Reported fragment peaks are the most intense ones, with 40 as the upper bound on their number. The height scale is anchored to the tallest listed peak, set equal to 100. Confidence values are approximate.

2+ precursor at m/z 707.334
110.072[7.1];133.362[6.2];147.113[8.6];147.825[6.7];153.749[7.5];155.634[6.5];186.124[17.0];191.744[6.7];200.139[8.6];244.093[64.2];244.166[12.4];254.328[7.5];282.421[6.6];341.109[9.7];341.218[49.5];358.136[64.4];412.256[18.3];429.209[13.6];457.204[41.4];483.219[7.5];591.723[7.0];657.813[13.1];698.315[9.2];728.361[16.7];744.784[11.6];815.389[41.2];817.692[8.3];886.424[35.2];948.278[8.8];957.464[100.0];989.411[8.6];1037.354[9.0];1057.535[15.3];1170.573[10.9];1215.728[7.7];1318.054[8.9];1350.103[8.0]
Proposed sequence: DQNVAASGGSDAPPK (confidence 0.99)
Theoretical neutral mass: 1412.6532 Da; Intensity explained: 70%; Backbone bonds with an ion: 10 of 14; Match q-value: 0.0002; Measured neutral mass: 1412.653 Da; Order not shown by the fragments: D1-Q2, G8-D11
Fragment annotation: 147.113 y1, 244.093 b2, 244.166 y2, 341.109 b3-NH3, 341.218 y3, 358.136 b3, 412.256 y4, 429.209 a4, 457.204 b4, 728.361 y8, 815.389 y9, 886.424 y10, 957.464 y11, 1170.573 y13

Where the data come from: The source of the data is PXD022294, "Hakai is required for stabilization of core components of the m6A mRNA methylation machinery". In terms of species, the sample is from Drosophila melanogaster. The peptides come from proteins digested with trypsin. The instrument in this experiment was Q Exactive Plus; ions were fragmented by HCD.